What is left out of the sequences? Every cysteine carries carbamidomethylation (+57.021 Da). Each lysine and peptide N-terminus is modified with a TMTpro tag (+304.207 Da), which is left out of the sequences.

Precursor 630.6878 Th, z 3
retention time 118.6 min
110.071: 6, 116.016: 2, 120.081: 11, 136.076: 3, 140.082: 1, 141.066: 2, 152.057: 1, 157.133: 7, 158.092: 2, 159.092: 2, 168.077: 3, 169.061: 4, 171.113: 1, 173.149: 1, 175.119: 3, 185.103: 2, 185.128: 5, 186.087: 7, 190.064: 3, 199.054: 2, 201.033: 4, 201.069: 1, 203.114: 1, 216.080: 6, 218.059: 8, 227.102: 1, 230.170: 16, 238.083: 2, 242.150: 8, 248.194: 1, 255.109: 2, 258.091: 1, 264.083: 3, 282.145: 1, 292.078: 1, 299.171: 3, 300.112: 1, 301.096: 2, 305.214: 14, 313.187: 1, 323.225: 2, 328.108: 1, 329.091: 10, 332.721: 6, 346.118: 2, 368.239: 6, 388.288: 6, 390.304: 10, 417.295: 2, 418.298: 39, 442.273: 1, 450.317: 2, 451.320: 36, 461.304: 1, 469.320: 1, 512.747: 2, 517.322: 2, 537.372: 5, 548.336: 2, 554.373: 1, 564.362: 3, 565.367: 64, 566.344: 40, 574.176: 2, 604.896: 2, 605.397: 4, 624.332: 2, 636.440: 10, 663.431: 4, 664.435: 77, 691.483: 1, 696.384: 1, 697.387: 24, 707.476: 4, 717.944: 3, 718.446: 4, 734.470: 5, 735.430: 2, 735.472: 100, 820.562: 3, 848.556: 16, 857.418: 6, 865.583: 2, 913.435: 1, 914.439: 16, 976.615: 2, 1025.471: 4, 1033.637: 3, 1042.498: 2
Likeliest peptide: LFVALQGCMDK
Confidence: very strong
Not ruled out: none close
Modifications: only the fixed ones
Theoretical neutral mass: 1889.0400 Da
Precursor error: +0.8 ppm
Share of listed intensity explained: 79%
Measured neutral mass: 1889.042 Da
Marked peaks: 451.320 y1+; 566.344 y2+; 697.387 y3+; 857.418 y4+; 914.439 y5+; 1042.498 y6+; 418.298 b1+; 565.367 b2+; 664.435 b3+; 735.472 b4+; 848.556 b5+; 976.615 b6+; 1033.637 b7+; 548.336 y2-H2O+; 1025.471 y6-NH3+; 512.747 y6-H2O++; 390.304 a1+; 537.372 a2+; 636.440 a3+; 707.476 a4+; 820.562 a5+; 157.133 int(AL-CO); 158.092 int(QG-CO); 171.113 int(VA); 185.128 int(AL); 186.087 int(QG); 190.064 int(GC-CO); 218.059 int(GC); 242.150 int(LQ); 264.083 int(CM-CO); 292.078 int(CM); 299.171 int(LQG); 313.187 int(ALQ); 346.118 int(QGC); 120.081 F immonium; 305.214 tag ion

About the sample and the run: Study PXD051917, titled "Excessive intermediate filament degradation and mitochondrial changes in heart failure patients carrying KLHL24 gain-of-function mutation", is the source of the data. Origin (species): Homo sapiens. The peptides result from digestion with trypsin. Spectra were recorded on Orbitrap Exploris 480 using HCD fragmentation.